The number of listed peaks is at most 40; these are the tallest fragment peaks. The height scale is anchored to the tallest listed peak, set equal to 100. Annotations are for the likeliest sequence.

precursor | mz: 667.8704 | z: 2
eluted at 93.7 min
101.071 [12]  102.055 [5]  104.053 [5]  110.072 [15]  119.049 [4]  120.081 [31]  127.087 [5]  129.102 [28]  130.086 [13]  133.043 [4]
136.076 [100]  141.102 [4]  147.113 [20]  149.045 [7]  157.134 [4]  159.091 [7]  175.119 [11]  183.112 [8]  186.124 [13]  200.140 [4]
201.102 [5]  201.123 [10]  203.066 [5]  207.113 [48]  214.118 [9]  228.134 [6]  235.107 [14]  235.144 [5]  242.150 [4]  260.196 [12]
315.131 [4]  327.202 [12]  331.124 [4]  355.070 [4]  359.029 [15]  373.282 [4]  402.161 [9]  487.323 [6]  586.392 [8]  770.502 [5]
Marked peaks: 147.113 = y1 +K, 260.196 = y2 +L, 373.282 = y3 +L, 487.323 = y4 +N, 586.392 = y5 +V, 235.107 = b2 +AY, 129.102 = y1-H2O, 130.086 = y1-NH3, 207.113 = a2, 186.124 = internal VN-CO, 200.140 = internal NL-CO, 203.066 = internal SD, 214.118 = internal VN, 228.134 = internal NL, 315.131 = internal DQA, 327.202 = internal IVN, 331.124 = internal SDQ, 402.161 = internal SDQA, 101.071 = Imm-Q, 136.076 = Imm-Y
Best hit: AYSDQAIVNLLK, probability 99%
PTMs: none; Monoisotopic mass: 1333.7242 Da; Error: +1.6 ppm; Explained intensity: 68%; Backbone bonds with an ion: 6 of 11; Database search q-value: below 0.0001; Protein's organism: Homo sapiens

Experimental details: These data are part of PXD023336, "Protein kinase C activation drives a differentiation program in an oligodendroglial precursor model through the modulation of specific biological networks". This one is from Homo sapiens. Whole-cell protein extraction, FASP digestion with trypsin, C18 desalting; nanoLC C18 with 2 h gradient, Q Exactive top-10 DDA, MaxQuant label-free quantification (MaxLFQ). Experimental condition: strain: MO3.13 oligodendroglial cell line; material: cells; treatment: untreated control; medium: DMEM high glucose with 10% FBS. The protease used was trypsin. MS/MS on Q Exactive, fragmentation by HCD.